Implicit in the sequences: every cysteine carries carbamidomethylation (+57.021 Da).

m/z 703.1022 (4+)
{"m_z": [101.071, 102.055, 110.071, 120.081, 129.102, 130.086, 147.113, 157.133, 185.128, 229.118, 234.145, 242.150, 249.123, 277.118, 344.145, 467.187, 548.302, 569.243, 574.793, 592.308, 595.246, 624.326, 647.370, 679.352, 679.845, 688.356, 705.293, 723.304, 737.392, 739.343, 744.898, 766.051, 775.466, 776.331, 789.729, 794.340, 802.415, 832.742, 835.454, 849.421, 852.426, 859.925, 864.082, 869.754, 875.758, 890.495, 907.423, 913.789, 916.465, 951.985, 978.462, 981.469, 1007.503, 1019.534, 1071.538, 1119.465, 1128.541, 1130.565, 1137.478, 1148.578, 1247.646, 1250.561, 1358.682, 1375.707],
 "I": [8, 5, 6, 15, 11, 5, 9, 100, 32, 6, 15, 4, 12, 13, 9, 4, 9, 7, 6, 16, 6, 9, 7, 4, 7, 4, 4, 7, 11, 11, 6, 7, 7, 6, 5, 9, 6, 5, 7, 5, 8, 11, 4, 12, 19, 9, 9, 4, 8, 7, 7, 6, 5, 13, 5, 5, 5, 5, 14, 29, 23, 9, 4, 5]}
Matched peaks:
y1+ +K 147.113
y2+ +S 234.145
y5+ +NSL 548.302
y6+ +V 647.370
y7+ +K 775.466
y8+ +D 890.495
y9+ +E 1019.534
y10+ +E 1148.578
y10++ 574.793
y11+ +V 1247.646
y11++ 624.326
y12+ +Q 1375.707
y12++ 688.356
y13++ +L 744.898
y14++ +D 802.415
y15++ +D 859.925
y16++ +L 916.465
y17++ +A 951.985
y23+++ 875.758
b2+ +AL 185.128
b8+ 907.423
b9+ +A 978.462
y1-H2O+ 129.102
y1-NH3+ 130.086
y10-H2O+ 1130.565
y12-NH3+ 1358.682
y12-H2O++ 679.352
y12-NH3++ 679.845
y18-NH3++ 1007.503
y19-H2O++ 1071.538
a2+ 157.133
internal LD 229.118
internal LQ 242.150
internal LDD 344.145
internal EAHQ(+0.98) 467.187
imm Q 101.071
imm E 102.055
imm H 110.071
Match: ALQEAHQ(+0.98)QALDDLQVEEDKVNSLSK
Match confidence: 35%
Competing matches: ALQ(+0.98)EAHQQALDDLQVEEDKVNSLSK (confidence 30%); ALQEAHQQ(+0.98)ALDDLQVEEDKVNSLSK (confidence 30%)
Too few site-determining ions to place the modification firmly.
Protein match: Myosin-6 (MYH6, P13533) | Protein's organism: Homo sapiens | Measured neutral mass: 2808.380 Da

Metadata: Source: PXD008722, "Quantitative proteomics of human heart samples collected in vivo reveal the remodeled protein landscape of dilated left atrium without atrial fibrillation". The sample under study is from Homo sapiens. Sample details: material: right atrium biopsy; clinical group: mitral valve regurgitation; fraction: 11. The protease here was trypsin. MS2 spectra: HCD, acquired on Q Exactive.